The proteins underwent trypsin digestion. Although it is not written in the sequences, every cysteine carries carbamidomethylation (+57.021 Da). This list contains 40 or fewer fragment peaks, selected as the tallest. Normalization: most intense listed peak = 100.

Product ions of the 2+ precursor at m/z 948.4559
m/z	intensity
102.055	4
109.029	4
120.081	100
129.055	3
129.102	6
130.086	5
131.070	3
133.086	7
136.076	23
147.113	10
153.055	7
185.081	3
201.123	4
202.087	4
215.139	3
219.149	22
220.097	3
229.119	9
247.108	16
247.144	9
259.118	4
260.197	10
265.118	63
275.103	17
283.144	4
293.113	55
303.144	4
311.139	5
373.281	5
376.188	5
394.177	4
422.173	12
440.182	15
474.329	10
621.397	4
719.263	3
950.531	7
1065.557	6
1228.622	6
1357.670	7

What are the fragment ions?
{"147.113": "y1 +K", "260.197": "y2 +L", "373.281": "y3 +I", "474.329": "y4 +T", "621.397": "y5 +F", "950.531": "y9", "1065.557": "y10 +D", "1228.622": "y11 +Y", "1357.670": "y12 +E", "293.113": "b2 +EY", "440.182": "b3 +F", "129.102": "y1-H2O", "130.086": "y1-NH3", "275.103": "b2-H2O", "422.173": "b3-H2O", "102.055": "a1", "265.118": "a2", "201.123": "int VE-CO", "215.139": "int TI", "219.149": "int FV-CO", "229.119": "int VE", "247.144": "int FV", "283.144": "int YF-CO", "311.139": "int YF", "376.188": "int FVE", "120.081": "imm. F", "136.076": "imm. Y"}

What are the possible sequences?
{"EYFVEYDGGNTFTILK": "very high, 99%"}

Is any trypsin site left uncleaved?
No missed sites.

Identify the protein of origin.
Major urinary protein (P02761), residues 98 to 113 (shared; other genes: 8).

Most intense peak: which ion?
Ion imm. F is the peak at m/z 120.081: the immonium ion of phenylalanine.